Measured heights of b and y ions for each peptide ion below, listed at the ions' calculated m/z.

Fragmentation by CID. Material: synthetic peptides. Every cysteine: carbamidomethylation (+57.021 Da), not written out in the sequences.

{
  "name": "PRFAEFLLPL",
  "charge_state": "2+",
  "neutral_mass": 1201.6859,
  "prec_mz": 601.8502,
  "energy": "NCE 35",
  "MZ": [229.155, 342.239, 431.235, 472.267, 487.777, 536.303, 748.378, 861.462, 974.546],
  "h": [539, 50, 30, 20, 90, 110, 20, 120, 999],
  "label": ["y2", "y3", "b7++", "b4", "b8++", "b9++", "b6", "b7", "b8"]
}

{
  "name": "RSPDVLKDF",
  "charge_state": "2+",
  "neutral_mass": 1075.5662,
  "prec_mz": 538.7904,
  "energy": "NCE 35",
  "MZ": [166.086, 244.140, 281.113, 398.737, 409.208, 417.224, 456.220, 522.292, 555.289, 621.361, 668.373, 796.468],
  "h": [10, 20, 70, 20, 100, 10, 999, 40, 120, 90, 549, 170],
  "label": ["y1", "b2", "y2", "b7++", "y3", "y7++", "b4", "y4", "b5", "y5", "b6", "b7"]
}

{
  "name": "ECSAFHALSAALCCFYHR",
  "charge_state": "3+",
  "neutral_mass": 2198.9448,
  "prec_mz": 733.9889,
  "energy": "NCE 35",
  "MZ": [290.081, 311.658, 312.178, 377.113, 391.674, 402.161, 448.150, 471.689, 475.241, 502.219, 528.231, 537.737, 563.750, 573.256, 595.218, 599.268, 622.310, 629.798, 642.784, 699.326, 709.813, 734.845, 782.340, 789.829, 803.314, 863.363, 876.909, 912.427, 916.398, 942.371, 944.894, 955.943, 1003.430, 1013.424, 1035.958, 1055.455, 1074.467, 1126.492, 1145.504, 1197.529, 1258.589, 1284.561, 1397.645, 1418.619],
  "h": [40, 20, 150, 40, 80, 40, 10, 250, 230, 30, 250, 50, 270, 80, 30, 160, 200, 40, 120, 240, 60, 40, 370, 20, 999, 20, 629, 290, 40, 579, 140, 989, 20, 230, 30, 210, 30, 80, 80, 10, 30, 40, 10, 10],
  "label": ["b2", "y4++", "y2", "b3", "y5++", "b7++", "b4", "y6++", "y3", "b9++", "y7++", "b10++", "y8++", "b11++", "b5", "y9++", "y4", "b12++", "y10++", "y11++", "b13++", "y12++", "y5", "b14++", "b7", "b15++", "y14++", "y15++", "b8", "y6", "b16++", "y16++", "b9", "b17++", "y17++", "y7", "b10", "y8", "b11", "y9", "b12", "y10", "y11", "b13"]
}

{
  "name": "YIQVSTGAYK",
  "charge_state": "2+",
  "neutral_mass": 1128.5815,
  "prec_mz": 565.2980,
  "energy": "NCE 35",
  "MZ": [277.155, 310.176, 381.213, 405.213, 427.224, 438.235, 483.766, 504.282, 539.282, 591.314, 626.314, 692.361, 725.383, 820.420, 853.441, 966.525, 983.483],
  "h": [250, 40, 30, 310, 260, 80, 40, 140, 110, 50, 430, 20, 519, 30, 999, 20, 30],
  "label": ["b2", "y2", "y3", "b3", "y8++", "y4", "y9++", "b4", "y5", "b5", "y6", "b6", "y7", "b8", "y8", "y9", "b9"]
}

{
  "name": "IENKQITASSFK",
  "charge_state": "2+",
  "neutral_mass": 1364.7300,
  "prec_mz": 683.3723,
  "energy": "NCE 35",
  "MZ": [357.177, 485.272, 613.330, 626.830, 640.330, 753.414, 881.473, 1219.632, 1252.653],
  "h": [10, 480, 70, 999, 20, 30, 130, 20, 20],
  "label": ["b3", "b4", "b5", "y11++", "y6", "y7", "y8", "b11", "y11"]
}

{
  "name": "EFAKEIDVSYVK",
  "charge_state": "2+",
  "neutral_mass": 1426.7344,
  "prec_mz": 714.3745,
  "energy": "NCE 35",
  "MZ": [246.181, 277.118, 348.155, 409.245, 476.250, 496.277, 540.800, 576.319, 591.787, 595.345, 605.293, 641.322, 649.853, 823.456, 833.404, 932.472, 952.499, 1019.504, 1080.594, 1151.631, 1182.568, 1281.636, 1298.699],
  "h": [30, 10, 10, 20, 20, 50, 90, 80, 20, 200, 50, 40, 999, 110, 80, 20, 190, 10, 50, 40, 30, 50, 20],
  "label": ["y2", "b2", "b3", "y3", "b4", "y4", "y9++", "y10++", "b10++", "y5", "b5", "b11++", "y11++", "y7", "b7", "b8", "y8", "b9", "y9", "y10", "b10", "b11", "y11"]
}

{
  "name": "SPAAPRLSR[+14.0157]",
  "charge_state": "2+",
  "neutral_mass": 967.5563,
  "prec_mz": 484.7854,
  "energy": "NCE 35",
  "MZ": [185.092, 189.135, 256.129, 273.180, 276.167, 321.706, 327.166, 357.224, 389.251, 390.722, 392.743, 424.219, 441.269, 545.352, 580.320, 642.405, 693.404, 713.442, 780.436, 784.479],
  "h": [350, 779, 889, 20, 410, 529, 480, 529, 999, 220, 809, 90, 689, 70, 450, 659, 430, 210, 699, 120],
  "label": ["b2", "y1", "b3", "y4++", "y2", "y5++", "b4", "y6++", "y3", "b8++", "y7++", "b5", "y8++", "y4", "b6", "y5", "b7", "y6", "b8", "y7"]
}